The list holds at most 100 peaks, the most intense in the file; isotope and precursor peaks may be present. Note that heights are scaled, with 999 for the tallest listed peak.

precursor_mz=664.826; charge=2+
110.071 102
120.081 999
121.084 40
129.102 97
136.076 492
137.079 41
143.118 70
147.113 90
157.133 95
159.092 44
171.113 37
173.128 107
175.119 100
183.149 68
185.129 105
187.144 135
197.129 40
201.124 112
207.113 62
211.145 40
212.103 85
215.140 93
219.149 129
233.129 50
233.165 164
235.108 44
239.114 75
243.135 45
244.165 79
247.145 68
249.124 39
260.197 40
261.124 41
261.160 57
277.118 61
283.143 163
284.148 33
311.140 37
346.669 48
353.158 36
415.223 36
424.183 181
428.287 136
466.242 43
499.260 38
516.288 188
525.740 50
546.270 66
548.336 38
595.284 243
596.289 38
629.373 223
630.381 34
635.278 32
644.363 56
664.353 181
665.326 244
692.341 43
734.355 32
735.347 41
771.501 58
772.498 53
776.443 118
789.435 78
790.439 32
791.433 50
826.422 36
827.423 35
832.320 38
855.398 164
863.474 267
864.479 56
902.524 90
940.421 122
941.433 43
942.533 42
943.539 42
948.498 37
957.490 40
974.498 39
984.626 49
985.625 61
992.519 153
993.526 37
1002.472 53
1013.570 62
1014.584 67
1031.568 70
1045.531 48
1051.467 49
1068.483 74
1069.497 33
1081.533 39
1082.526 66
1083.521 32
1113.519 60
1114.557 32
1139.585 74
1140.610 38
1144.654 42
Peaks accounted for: 147.113 y1, 428.287 y4, 644.363 y6, 791.433 y7, 940.421 y8, 1068.483 y9, 261.160 b2, 129.102 y1-H2O, 201.124 y2-NH3, 1051.467 y9-NH3, 525.740 y9-H2O²⁺, 233.165 a2, 120.081 immonium F, 121.084 immonium F isotope, 941.433 y8 isotope
Best hit: FLQC(+45.99)FTDPLAK [0.99]
Elemental formula: C61H93N13O16S2
Calculated mass: 1327.6305 Da
Bonds covered: 6 of 10
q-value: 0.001
Measured neutral mass: 1327.637 Da

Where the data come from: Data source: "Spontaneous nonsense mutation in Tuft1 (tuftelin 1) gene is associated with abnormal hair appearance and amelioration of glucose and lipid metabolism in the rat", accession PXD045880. The material is from Rattus norvegicus. Recorded for this sample: strain: BXH6 recombinant inbred; material: liver; genotype: wild type. The digesting enzyme was trypsin. Instrument and fragmentation method: Orbitrap Exploris 480, HCD.